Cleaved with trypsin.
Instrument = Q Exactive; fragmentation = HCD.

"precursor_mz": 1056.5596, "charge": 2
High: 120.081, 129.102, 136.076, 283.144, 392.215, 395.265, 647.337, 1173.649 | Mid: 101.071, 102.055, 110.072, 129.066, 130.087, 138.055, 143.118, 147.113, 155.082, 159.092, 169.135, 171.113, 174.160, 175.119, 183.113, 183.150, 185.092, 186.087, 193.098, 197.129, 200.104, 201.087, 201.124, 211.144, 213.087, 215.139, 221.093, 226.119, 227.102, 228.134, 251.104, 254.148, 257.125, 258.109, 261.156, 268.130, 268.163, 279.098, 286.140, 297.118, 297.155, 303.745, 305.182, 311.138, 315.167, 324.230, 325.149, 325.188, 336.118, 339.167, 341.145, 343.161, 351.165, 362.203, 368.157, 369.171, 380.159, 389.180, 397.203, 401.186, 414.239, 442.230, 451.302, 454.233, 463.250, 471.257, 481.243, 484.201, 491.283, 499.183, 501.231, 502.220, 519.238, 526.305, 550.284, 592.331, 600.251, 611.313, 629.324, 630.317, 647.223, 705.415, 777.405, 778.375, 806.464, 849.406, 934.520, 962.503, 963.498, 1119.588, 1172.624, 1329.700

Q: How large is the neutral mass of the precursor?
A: The neutral mass is 2111.105 Da, from (m/z − 1.00728) × 2.

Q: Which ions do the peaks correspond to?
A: 147.113 [y1 +K], 261.156 [y2 +N], 362.203 [y3 +T], 463.250 [y4 +T], 550.284 [y5 +S], 647.337 [y6 +P], 778.375 [y7 +M], 849.406 [y8 +A], 962.503 [y9 +I], 1172.624 [y11 +PI], 129.066 [b2 +GA], 200.104 [b3 +A], 129.102 [y1-H2O], 130.087 [y1-NH3], 629.324 [y6-H2O], 630.317 [y6-NH3], 311.138 [b4-H2O], 368.157 [b5-H2O], 481.243 [b6-H2O], 101.071 [a2], 228.134 [internal-GLG], 254.148 [internal-GVP], 258.109 [internal-AEG], 286.140 [internal-GLD], 324.230 [internal-PII], 343.161 [internal-GLDG], 395.265 [internal-PIIA], 501.231 [internal-PSTTN], 526.305 [internal-PIIAM], 102.055 [immonium E]

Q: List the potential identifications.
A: {"GAAEGLDGLGVPIIAMPSTTNK": 0.90}